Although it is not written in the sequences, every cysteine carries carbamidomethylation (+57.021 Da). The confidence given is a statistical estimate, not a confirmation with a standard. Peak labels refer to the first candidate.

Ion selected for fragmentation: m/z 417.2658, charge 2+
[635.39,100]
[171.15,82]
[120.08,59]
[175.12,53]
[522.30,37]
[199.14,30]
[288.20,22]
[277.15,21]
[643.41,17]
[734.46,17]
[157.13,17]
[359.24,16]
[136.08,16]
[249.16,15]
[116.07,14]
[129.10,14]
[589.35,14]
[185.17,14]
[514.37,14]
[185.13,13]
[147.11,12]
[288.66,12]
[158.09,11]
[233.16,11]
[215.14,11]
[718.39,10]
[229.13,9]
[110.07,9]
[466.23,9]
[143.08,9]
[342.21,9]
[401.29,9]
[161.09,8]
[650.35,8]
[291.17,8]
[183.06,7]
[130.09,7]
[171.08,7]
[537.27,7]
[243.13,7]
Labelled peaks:
175.12: y1
359.24: y3
522.30: y4
635.39: y5
734.46: y6
199.14: b2
158.09: y1-17
229.13: y2-17
342.21: y3-17
171.15: a2
157.13: internal LA-28
185.13: internal LA
249.16: internal LY-28
277.15: internal LY
136.08: Y immonium
Candidates: {"VVLYLAR": "very strong, 98%"}
Molecular formula: C40H68N10O9
Theoretical neutral mass: 832.5171 Da
Precursor mass error: -0.0 ppm
Share of listed intensity explained: 58%
Neutral mass: 832.517 Da

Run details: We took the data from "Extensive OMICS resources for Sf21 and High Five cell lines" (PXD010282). The study covers Spodoptera frugiperda and Trichoplusia ni. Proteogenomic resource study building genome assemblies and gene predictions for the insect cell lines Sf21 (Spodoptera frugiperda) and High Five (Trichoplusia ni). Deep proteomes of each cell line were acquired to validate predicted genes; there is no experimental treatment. Sample conditions: strain: Sf21; material: cells; extract: tryptic peptides, high pH reversed-phase prefractionated; method: MaxQuant Andromeda peak list, HCD FTMS. Proteolysis was carried out with trypsin. Charge deconvolution was applied to those fragments whose charge was readable.